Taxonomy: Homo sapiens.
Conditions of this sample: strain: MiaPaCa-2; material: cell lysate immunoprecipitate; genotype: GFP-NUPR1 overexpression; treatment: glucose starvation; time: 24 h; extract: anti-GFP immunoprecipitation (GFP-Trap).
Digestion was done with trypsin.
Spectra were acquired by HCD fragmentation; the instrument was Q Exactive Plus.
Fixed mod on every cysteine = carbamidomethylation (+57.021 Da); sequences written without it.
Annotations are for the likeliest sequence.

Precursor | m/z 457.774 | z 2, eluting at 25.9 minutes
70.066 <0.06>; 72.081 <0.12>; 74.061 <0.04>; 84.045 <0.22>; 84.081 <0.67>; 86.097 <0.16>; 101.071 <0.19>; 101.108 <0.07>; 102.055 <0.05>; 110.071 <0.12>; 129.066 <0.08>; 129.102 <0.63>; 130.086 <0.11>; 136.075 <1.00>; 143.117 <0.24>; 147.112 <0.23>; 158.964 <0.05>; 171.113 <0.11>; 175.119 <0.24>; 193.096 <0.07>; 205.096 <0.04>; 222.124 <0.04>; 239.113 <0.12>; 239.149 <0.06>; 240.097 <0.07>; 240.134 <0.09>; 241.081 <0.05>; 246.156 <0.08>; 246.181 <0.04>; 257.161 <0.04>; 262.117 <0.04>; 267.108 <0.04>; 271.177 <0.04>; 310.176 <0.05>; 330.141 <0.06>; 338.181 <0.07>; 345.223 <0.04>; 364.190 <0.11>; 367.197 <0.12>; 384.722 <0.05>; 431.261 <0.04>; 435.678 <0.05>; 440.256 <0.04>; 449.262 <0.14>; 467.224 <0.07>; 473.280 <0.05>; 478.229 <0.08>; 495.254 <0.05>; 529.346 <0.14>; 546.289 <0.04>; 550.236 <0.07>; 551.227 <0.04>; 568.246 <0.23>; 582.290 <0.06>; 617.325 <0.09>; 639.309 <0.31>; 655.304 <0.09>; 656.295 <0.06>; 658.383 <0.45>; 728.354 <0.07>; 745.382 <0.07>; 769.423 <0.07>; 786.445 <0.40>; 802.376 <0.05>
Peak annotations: immonium V (72.081), immonium E-H2O (84.045), immonium K-NH3 (84.081), immonium L/I (86.097), immonium Q (101.071), a1 (101.108), immonium E (102.055), y1 (175.119), b2-H2O (239.149), b2-NH3 (240.134), y2 (246.156), b2 (257.161), y3 (345.223), y7-H2O++ (384.722), p-NH3++ (449.262), y5 (529.346), y6 (658.383), y7-NH3 (769.423), y7 (786.445)
Candidate peptides:
1. KQEALVAR [99%]
Calculated mass: 913.5345 Da | Bond coverage: 6 of 7 | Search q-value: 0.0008 | Source protein: Spectrin alpha chain, non-erythrocytic 1 (SPTAN1, Q13813) | Position in protein: 758-765 | Species: Homo sapiens | Residues whose order the peaks leave open: A4-L5
Apparently also in the isolation window: THSQGGYGSQGYK (3+, m/z 457.21): y1 (147.112), b2 (239.113), y2 (310.176), y3 (367.197), y4 (495.254), b6 (568.246), y5 (582.290), y6 (639.309), y7 (802.376)